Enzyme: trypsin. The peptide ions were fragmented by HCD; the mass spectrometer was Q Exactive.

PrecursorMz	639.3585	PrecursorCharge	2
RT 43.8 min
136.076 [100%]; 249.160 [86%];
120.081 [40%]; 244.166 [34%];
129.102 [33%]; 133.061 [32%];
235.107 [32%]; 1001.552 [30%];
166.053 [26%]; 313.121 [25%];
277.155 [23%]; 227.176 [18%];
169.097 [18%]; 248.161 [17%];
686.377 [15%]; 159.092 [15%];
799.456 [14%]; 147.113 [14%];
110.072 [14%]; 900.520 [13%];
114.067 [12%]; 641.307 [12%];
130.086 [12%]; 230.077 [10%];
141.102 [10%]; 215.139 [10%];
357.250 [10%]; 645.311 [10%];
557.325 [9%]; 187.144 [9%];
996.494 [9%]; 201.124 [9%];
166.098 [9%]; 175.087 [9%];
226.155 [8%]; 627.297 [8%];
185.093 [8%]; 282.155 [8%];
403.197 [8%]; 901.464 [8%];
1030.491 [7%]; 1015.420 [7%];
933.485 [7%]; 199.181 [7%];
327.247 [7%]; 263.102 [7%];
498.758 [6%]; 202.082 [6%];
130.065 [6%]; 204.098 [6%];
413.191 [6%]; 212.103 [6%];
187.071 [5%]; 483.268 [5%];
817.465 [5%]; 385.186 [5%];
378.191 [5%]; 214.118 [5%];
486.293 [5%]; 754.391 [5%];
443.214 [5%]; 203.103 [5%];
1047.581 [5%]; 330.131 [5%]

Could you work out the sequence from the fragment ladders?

The precursor appears at m/z 639.3585 with charge 2+; its neutral mass is 1276.702 Da.

y ions in order from the C-terminus, measured from water plus a proton (19.018):
y1 147.113: +128.095 = K
y2 244.166: +97.053 = P
y3 357.250: +113.084 = L/I
y4 486.293: +129.043 = E
y5 557.325: +71.032 = A
y6 686.377: +129.052 = E
y7 799.456: +113.079 = L/I
y9 1001.552: +202.096 = a gap that fits A + M, or C + V, or T + T (order open)
Mass difference, last y ion to MH+: 276.16 = a gap that fits L/I + Y (order open)

So far the sequence reads {276.16}{202.096}LEAELPK, with masses in place of the unread parts. Mass does not tell L from I, so L stands for either.

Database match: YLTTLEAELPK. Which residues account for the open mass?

276.16 = YL (calculated 276.147)
202.096 = TT (calculated 202.095)
The peptide's calculated mass is 1276.691 Da.

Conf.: 99%
Assigned peaks: [(136.076, "imm. Y"), (249.160, "a2"), (244.166, "y2"), (129.102, "y1-H2O"), (1001.552, "y9"), (277.155, "b2"), (686.377, "y6"), (799.456, "y7"), (147.113, "y1"), (130.086, "y1-NH3"), (357.250, "y3"), (557.325, "y5"), (226.155, "y2-H2O"), (486.293, "y4"), (443.214, "int. LEAE"), (330.131, "int. EAE")]